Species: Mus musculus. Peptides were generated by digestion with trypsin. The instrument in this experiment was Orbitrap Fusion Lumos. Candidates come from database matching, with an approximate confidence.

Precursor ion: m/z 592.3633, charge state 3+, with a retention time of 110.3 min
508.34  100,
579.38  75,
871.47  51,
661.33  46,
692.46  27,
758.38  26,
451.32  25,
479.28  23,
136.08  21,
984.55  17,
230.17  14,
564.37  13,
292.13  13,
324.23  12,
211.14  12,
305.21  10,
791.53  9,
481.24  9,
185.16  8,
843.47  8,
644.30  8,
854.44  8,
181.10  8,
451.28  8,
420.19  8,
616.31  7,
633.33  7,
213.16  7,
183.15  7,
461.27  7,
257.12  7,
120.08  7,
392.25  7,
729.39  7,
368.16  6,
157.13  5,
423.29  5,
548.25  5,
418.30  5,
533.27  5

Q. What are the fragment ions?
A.
451.32 → y1 +K[TMTpro]
508.34 → y2 +G
579.38 → y3 +A
692.46 → y4 +L
791.53 → y5 +V
292.13 → b2 +YQ
420.19 → b3 +Q
548.25 → b5 +AG
661.33 → b6 +L
758.38 → b7 +P
871.47 → b8 +L
984.55 → b9 +I
644.30 → b6-NH3
854.44 → b8-NH3
633.33 → a6
843.47 → a8
183.15 → LP-CO internal
185.16 → IV-CO internal
211.14 → LP internal
213.16 → IV internal
257.12 → QQ internal
324.23 → LPL internal
423.29 → PLIV internal
136.08 → immonium Y
305.21 → cleaved tag

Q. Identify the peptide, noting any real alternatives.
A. YQQAGLPLIVLAGK[TMTpro]
ID confidence: 0.99

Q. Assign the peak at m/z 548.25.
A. Ion: b5. m/z: 548.25. Corresponds to the first 5 residues (YQQAG), charge 1+.

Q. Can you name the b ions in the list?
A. b2, b3, b5, b6, b7, b8 and b9.

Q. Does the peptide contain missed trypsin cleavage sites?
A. None were missed.